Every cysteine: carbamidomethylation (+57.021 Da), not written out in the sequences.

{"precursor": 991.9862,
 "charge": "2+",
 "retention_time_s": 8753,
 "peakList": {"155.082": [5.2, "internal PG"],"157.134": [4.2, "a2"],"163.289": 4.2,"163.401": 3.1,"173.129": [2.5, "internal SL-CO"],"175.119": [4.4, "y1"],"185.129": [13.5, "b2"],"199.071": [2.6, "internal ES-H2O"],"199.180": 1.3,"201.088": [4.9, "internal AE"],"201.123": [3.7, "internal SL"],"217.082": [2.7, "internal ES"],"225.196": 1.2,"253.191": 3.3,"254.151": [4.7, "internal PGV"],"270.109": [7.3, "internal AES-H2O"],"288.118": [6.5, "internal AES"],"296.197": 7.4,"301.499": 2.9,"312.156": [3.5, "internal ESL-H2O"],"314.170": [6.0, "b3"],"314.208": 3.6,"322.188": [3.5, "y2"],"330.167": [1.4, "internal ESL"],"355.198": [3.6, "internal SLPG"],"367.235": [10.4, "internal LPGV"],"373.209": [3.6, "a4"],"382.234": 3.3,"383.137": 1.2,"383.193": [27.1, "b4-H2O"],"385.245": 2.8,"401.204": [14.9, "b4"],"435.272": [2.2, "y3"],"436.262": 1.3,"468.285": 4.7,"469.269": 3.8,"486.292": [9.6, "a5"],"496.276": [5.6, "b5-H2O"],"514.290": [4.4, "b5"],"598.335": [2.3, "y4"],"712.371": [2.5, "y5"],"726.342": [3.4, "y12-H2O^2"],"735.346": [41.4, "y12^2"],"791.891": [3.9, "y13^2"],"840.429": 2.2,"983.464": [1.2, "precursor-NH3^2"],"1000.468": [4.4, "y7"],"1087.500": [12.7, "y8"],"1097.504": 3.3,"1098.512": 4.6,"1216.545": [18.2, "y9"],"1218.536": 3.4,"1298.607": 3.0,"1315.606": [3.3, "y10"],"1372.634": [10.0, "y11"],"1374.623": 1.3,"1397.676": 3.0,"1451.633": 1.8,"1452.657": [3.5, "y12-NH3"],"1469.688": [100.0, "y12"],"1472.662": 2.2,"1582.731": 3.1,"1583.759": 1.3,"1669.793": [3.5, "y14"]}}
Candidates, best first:
#1 IAESLPGVESCQNYLFR [99%]
Precursor mass error: +0.5 ppm
Bonds covered: 14 of 16
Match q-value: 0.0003
Measured neutral mass: 1981.958 Da
Order not shown by the fragments: I1-A2, C11-Q12

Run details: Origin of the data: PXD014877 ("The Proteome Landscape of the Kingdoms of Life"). The sample: organism: Gallus gallus; fraction: high-pH fraction 7. Protease for the digest: trypsin. These are HCD spectra acquired on Q Exactive.